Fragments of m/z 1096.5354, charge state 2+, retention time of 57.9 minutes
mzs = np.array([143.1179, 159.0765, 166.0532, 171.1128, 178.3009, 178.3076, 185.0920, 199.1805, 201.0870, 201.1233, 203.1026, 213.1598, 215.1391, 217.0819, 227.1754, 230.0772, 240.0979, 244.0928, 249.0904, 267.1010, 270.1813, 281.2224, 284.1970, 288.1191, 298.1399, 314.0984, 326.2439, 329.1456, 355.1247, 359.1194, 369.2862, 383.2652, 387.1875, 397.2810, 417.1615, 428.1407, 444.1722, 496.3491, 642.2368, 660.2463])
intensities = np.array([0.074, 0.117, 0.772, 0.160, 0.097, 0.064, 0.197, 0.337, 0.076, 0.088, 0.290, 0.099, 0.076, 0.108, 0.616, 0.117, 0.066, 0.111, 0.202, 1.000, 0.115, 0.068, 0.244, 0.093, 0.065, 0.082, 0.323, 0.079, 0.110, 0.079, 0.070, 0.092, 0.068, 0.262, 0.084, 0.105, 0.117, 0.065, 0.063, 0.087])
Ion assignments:
267.1010 y2+
166.0532 y1+
227.1754 b2+
199.1805 a2+
326.2439 b3+
203.1026 y2-CH4SO+
397.2810 b4+
284.1970 internal LVA
249.0904 y2-H2O+
171.1128 internal VA
230.0772 internal ND
444.1722 internal DAEQ
270.1813 internal VAV
244.0928 internal QD
217.0819 internal TD
213.1598 internal LV
288.1191 internal TDA
383.2652 internal LVAV
201.1233 internal VT
417.1615 internal TDAE
359.1194 internal NDE
329.1456 internal AEQ
201.0870 internal AE
215.1391 internal IT
143.1179 internal VA-CO
369.2862 a4+
387.1875 internal AVTD
496.3491 b5+
Shortlist:
  LLVAVTDAEQDVNDESIITM(ox) (confidence 85%)
Mods: oxidation on M20 | Chemical formula: C92H154N22O37S | Calculated mass: 2191.0566 Da | From protein: Cryptocyanin (O3P69_003807, A0AAW0UFM7) | Species: Scylla paramamosain | Peptide ends: one end was not made by the enzyme | Order not fixed by the main ion series: T6-I18

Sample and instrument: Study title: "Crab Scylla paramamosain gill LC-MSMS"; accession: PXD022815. The sample was taken from Scylla paramamosain. Digestion protease: trypsin. Data were collected with HCD fragmentation on Orbitrap Fusion Lumos.